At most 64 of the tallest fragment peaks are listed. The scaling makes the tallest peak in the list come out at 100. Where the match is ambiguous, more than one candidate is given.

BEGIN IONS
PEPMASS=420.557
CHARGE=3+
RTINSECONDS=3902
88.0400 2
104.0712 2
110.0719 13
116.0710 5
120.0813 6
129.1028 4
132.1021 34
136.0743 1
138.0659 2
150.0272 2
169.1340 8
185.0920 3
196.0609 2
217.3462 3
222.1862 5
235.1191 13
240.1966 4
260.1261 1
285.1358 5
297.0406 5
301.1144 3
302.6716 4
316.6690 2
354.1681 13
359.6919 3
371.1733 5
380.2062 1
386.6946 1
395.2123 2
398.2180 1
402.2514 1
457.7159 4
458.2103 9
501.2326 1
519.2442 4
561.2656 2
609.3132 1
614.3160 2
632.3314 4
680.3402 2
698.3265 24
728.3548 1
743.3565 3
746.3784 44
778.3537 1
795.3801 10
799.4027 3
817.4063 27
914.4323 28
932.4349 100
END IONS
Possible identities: {"HPHFLNADPVL": "99%"}
Chemical formula: C59H86N16O15
Bond coverage: 7 of 10
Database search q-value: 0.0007
Protein: Scavenger receptor class B member 1 (SCARB1, Q8WTV0)
Species: Homo sapiens
Interpreted peaks:
ion	m/z
immonium D	88.0400
immonium H	110.0719
immonium F	120.0813
y1	132.1021
b2	235.1191
b4^2+	260.1261
int HF	285.1358
int NAD	301.1144
b5^2+	316.6690
b3-H2O	354.1681
int HFL	398.2180
b8-H2O^2+	457.7159
b8-NH3^2+	458.2103
b4-H2O	501.2326
b4	519.2442
int PHFLN	609.3132
b5-H2O	614.3160
b5	632.3314
b6-H2O	728.3548
b6	746.3784
b7-H2O	799.4027
b7	817.4063
b8-H2O	914.4323
b8	932.4349

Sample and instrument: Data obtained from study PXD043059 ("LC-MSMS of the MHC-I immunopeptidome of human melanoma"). The sample material stems from Homo sapiens. Sample conditions: extract: MHC class I immunoprecipitated peptides. The peptides went into the measurement without being digested by a protease. The data come from orbitrap.